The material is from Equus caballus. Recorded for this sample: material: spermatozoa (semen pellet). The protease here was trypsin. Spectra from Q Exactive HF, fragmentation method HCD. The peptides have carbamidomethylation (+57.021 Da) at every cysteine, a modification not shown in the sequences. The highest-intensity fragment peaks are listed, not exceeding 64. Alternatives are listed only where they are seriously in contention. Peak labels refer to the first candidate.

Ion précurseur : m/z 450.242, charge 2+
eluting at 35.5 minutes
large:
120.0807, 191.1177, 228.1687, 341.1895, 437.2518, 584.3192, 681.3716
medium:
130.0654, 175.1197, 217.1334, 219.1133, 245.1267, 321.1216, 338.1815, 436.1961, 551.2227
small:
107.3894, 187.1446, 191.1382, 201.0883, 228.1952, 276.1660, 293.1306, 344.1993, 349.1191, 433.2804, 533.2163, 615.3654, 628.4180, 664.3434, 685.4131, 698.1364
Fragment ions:
y1 +R: 175.12
y2 +Y: 338.18
y3 +V: 437.25
y4 +F: 584.32
y5 +P: 681.37
y5 2+: 341.19
b2 +AF: 219.11
y5-NH3: 664.34
a2: 191.12
internal FP-CO: 217.13
internal FP: 245.13
internal PFV: 344.20
immonium F: 120.08
ID: AFPFVYR
Chance of being right: 0.99
Close rivals: none found
Calculated monoisotopic mass: 898.4701 Da
Share of listed intensity explained: 70%
Cleavages seen: 5 of 6